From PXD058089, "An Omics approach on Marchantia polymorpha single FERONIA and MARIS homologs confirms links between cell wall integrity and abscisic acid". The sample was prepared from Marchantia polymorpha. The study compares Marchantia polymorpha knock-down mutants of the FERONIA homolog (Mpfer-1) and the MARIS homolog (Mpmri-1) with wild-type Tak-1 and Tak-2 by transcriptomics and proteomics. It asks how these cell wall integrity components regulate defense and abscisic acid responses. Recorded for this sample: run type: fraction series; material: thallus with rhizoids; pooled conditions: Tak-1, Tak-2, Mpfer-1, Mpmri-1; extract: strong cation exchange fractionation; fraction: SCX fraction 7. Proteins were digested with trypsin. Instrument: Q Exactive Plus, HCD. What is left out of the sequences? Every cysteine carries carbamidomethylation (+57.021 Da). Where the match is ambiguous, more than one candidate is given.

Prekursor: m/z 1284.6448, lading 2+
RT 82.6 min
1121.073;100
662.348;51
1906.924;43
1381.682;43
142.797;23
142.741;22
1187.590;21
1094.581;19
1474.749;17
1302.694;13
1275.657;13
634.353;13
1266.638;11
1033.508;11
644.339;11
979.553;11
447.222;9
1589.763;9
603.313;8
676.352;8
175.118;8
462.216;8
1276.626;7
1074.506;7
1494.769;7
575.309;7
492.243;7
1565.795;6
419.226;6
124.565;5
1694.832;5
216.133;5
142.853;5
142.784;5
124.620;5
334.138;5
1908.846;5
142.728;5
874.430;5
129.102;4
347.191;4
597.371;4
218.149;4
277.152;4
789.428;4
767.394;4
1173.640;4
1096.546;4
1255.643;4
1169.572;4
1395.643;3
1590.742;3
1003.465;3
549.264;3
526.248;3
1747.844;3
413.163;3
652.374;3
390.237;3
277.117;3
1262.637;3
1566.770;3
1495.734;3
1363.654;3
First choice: SKFEGIPDEALPTSSGYLTIDEAK (99%)
PTMs: none
Calculated monoisotopic mass: 2567.2643 Da
Intensity explained: 48%
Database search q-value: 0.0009
Protein: Carboxypeptidase (AXG93_1952s1050, A0A176WLL1)
Location: 26-49
Fragment annotation:
129.102 → y1-18
216.133 → b2
218.149 → y2
277.117 → int(FE)
277.152 → int(YL)
334.138 → int(FEG)
347.191 → y3
413.163 → int(PDEA)
447.222 → int(FEGI)
462.216 → y4
492.243 → b4
526.248 → int(PDEAL)
549.264 → b5
575.309 → y5
634.353 → a6
644.339 → b6-18
662.348 → b6
676.352 → y6
789.428 → y7
874.430 → b8
1003.465 → b9
1074.506 → b10
1096.546 → y10
1169.572 → b11-18
1187.590 → b11
1266.638 → b12-18
1363.654 → y13-18
1381.682 → y13
1494.769 → y14
1565.795 → y15
1694.832 → y16
1906.924 → y18